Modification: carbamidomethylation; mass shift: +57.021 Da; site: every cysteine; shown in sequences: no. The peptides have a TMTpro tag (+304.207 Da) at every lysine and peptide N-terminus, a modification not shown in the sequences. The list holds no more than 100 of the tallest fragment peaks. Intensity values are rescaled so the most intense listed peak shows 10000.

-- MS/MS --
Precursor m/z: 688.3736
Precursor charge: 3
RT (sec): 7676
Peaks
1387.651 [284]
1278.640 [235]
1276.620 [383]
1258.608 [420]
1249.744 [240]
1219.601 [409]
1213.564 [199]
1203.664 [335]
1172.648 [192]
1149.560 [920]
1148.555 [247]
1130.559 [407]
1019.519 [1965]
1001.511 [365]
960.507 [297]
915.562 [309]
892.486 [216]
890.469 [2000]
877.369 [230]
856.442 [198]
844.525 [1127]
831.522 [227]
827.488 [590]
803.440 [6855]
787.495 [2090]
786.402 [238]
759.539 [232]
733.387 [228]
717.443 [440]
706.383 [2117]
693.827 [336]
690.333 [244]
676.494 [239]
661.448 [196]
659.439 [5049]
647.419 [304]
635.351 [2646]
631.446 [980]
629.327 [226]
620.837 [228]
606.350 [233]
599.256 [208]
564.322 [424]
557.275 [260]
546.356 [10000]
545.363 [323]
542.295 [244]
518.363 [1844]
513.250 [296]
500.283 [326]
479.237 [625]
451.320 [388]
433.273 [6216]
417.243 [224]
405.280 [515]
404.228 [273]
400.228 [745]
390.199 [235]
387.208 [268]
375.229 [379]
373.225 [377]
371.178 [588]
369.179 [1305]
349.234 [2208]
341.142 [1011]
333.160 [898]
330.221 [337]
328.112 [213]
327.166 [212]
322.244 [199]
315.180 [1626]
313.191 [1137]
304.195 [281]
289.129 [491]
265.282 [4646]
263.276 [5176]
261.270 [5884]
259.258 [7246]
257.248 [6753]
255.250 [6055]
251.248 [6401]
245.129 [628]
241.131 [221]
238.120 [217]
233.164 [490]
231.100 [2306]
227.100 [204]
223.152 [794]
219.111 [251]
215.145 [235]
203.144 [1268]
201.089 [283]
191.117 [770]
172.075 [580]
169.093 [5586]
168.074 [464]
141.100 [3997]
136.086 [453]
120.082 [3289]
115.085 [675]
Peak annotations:
| m/z | ion |
|---|---|
| 417.243 | y3 +LER |
| 564.322 | y4 +F |
| 635.351 | y5 +A |
| 706.383 | y6 +A |
| 803.440 | y7 +P |
| 890.469 | y8 +S |
| 1019.519 | y9 +E |
| 1148.555 | y10 +E |
| 1219.601 | y11 +A |
| 1276.620 | y12 +G |
| 433.273 | b1 +Q |
| 546.356 | b2 +I |
| 659.439 | b3 +I |
| 787.495 | b4 +Q |
| 844.525 | b5 +G |
| 915.562 | b6 +A |
| 786.402 | y7-NH3 |
| 1001.511 | y9-H2O |
| 1130.559 | y10-H2O |
| 1258.608 | y12-H2O |
| 1387.651 | y13-NH3 |
| 693.827 | y13-H2O++ |
| 827.488 | b5-NH3 |
| 405.280 | a1 |
| 518.363 | a2 |
| 631.446 | a3 |
| 327.166 | int. SPAA |
| 390.199 | int. FLE |
| 500.283 | int. PAAFL |
| 629.327 | int. PAAFLE |
| 120.082 | imm. F |
Rank 1: QIIQGAEESPAAFLER, 99%
PTMs: only the fixed ones | Chemical formula: C85[13C]7H148N22[15N]2O29 | Precursor mass error: -1.4 ppm | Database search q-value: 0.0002

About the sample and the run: Sample organism: Cricetulus griseus. The sample: run type: fraction series; strain: CHO-K1 GS; material: cells; extract: tryptic peptides, high pH reversed-phase fraction; fraction: fraction 2. Protease: trypsin. Spectra were acquired on timsTOF Pro.